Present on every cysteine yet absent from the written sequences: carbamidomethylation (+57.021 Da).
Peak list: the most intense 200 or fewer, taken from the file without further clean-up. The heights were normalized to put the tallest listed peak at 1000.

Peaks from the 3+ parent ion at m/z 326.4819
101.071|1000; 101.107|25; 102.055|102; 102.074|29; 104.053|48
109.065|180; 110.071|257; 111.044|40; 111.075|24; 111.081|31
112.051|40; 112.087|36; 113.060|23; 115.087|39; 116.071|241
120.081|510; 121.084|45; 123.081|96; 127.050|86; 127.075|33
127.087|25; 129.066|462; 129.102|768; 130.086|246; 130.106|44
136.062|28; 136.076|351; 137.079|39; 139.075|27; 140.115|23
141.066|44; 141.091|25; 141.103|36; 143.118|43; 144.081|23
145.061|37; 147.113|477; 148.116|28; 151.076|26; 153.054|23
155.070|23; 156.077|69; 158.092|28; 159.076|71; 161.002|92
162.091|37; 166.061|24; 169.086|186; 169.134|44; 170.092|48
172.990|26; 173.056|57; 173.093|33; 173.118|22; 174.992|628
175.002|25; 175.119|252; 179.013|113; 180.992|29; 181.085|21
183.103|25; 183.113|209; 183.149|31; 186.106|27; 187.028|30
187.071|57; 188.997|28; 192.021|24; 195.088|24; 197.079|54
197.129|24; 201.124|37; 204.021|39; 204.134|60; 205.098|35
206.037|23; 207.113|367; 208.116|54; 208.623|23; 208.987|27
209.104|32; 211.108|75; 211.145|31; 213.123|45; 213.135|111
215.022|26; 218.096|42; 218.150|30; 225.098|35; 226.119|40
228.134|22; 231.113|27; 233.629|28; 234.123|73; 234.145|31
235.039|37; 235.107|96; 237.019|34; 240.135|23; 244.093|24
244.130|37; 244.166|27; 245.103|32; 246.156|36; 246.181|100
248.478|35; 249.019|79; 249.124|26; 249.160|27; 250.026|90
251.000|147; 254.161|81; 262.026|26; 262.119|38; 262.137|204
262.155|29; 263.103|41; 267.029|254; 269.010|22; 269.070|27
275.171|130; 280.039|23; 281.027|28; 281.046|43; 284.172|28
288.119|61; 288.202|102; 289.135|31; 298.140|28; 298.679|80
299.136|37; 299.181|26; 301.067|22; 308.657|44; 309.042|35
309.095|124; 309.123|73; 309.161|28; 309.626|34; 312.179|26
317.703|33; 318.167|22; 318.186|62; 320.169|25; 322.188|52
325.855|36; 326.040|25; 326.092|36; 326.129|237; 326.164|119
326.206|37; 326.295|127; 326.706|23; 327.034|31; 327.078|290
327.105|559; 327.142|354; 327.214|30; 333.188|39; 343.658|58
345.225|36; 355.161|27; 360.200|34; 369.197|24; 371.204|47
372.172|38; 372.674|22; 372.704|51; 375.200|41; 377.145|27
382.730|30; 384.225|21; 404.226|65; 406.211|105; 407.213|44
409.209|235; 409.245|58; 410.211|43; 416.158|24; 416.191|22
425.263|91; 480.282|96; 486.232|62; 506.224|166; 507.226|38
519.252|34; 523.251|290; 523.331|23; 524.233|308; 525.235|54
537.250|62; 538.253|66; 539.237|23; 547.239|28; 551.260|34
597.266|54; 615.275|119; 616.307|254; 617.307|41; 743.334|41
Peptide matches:
1. SFGAEDSHK, 0.99
Formula: C41H60N12O16 | Monoisotopic mass: 976.4250 Da | Mass error: -1.2 ppm | Share of listed intensity explained: 21% | Cleavages seen: 7 of 8 | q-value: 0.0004 | Precursor neutral mass: 976.424 Da | Order taken from the database: S1-F2
Fragment assignments: y(1) 147.113, y(2) 284.172, y(3) 371.204, y(3) 2+ 186.106, y(4) 486.232, y(5) 615.275, y(6) 2+ 343.658, y(7) 743.334, y(7) 2+ 372.172, b(2) 235.107, y(1)-H2O 129.102, y(1)-NH3 130.086, y(5)-H2O 597.266, y(5)-H2O 2+ 299.136, a(2) 207.113, immonium K 101.107, immonium E 102.055, immonium H 110.071, immonium F 120.081, immonium H 13C 111.075, immonium F 13C 121.084, y(1)-H2O 13C 130.106, y(1) 13C 148.116, a(2) 13C 208.116, y(7) 2+ 13C 372.674

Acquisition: The digestion used trypsin. Instrument and fragmentation method: Orbitrap Exploris 480, HCD.